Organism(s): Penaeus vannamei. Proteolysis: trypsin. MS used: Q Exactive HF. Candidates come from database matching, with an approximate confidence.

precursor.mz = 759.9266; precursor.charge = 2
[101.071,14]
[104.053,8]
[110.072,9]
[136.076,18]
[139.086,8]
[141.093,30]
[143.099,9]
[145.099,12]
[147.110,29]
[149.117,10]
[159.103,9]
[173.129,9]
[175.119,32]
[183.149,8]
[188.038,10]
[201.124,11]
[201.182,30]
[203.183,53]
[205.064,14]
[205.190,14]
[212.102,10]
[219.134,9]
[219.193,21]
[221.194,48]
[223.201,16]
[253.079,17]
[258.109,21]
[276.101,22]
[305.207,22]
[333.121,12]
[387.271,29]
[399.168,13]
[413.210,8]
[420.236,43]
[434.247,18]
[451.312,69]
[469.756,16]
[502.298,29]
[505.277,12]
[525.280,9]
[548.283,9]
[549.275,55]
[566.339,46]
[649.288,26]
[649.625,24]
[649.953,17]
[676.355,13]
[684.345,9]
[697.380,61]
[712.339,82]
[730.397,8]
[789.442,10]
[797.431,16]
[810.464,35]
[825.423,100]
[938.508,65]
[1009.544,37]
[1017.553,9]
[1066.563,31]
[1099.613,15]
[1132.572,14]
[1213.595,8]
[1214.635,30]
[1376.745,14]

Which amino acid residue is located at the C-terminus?
R, that is, arginine.

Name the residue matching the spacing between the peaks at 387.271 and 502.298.
The two peaks differ by 115.027; this matches aspartate (D), residue mass 115.027.

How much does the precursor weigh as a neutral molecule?
From (m/z − 1.00728) × 2 we get 1517.839 Da.

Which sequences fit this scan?
(itraq8)-DQQILDDVLR, probability 99%

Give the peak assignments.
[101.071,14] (imm Q)
[104.053,8] (?)
[110.072,9] (?)
[136.076,18] (?)
[139.086,8] (?)
[141.093,30] (?)
[143.099,9] (?)
[145.099,12] (?)
[147.110,29] (?)
[149.117,10] (?)
[159.103,9] (?)
[173.129,9] (?)
[175.119,32] (y1)
[183.149,8] (?)
[188.038,10] (?)
[201.124,11] (?)
[201.182,30] (?)
[203.183,53] (?)
[205.064,14] (?)
[205.190,14] (?)
[212.102,10] (?)
[219.134,9] (?)
[219.193,21] (?)
[221.194,48] (?)
[223.201,16] (?)
[253.079,17] (?)
[258.109,21] (?)
[276.101,22] (?)
[305.207,22] (?)
[333.121,12] (?)
[387.271,29] (y3)
[399.168,13] (?)
[413.210,8] (?)
[420.236,43] (b1)
[434.247,18] (?)
[451.312,69] (?)
[469.756,16] (?)
[502.298,29] (y4)
[505.277,12] (?)
[525.280,9] (?)
[548.283,9] (?)
[549.275,55] (?)
[566.339,46] (?)
[649.288,26] (?)
[649.625,24] (?)
[649.953,17] (?)
[676.355,13] (b3)
[684.345,9] (?)
[697.380,61] (?)
[712.339,82] (?)
[730.397,8] (y6)
[789.442,10] (b4)
[797.431,16] (?)
[810.464,35] (?)
[825.423,100] (?)
[938.508,65] (?)
[1009.544,37] (?)
[1017.553,9] (b6)
[1066.563,31] (?)
[1099.613,15] (y9)
[1132.572,14] (b7)
[1213.595,8] (?)
[1214.635,30] (b8-NH3)
[1376.745,14] (?)

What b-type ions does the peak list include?
b1, b3, b4, b6 and b7.

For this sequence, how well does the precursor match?
The m/z should be 759.9251 in theory, so the error is +2.0 ppm.